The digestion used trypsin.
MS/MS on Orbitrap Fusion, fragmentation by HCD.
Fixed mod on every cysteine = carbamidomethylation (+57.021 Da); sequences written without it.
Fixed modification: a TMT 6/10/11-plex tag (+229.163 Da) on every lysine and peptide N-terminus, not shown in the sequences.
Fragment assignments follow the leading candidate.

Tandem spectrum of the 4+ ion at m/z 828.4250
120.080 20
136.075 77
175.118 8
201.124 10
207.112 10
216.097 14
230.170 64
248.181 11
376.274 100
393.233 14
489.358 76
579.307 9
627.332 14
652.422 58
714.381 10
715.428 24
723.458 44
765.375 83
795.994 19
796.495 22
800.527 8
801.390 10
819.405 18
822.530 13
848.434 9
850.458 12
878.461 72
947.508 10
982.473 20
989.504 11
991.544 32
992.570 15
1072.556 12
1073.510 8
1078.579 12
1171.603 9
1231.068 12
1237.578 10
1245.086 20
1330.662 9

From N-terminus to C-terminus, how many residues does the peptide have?
It has 23 residues.

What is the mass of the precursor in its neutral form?
3309.671 Da, obtained as 4 × (m/z − 1.00728).

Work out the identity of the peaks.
{"y1": 376.274, "y2": 489.358, "y3": 652.422, "y4": 723.458, "y5": 822.530, "b1": 393.233, "b2": 579.307, "b4": 765.375, "b5": 878.461, "b6": 991.544, "b7": 1078.579, "b18++": 1245.086, "int. IS": 201.124, "int. SQ": 216.097, "imm(F)": 120.080, "imm(Y)": 136.075, "tag ion": 230.170}

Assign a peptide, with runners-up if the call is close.
YWGEIISQQYNFDRDNTEVAYLK
Assignment confidence: 99%

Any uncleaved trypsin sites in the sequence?
The count is 1, after R14.

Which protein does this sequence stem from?
Insulin-degrading enzyme (IDE, P14735), residues 907 to 929.

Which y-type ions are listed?
y1, y2, y3, y4 and y5.

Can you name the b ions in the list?
b1, b2, b4, b5, b6, b7 and b18.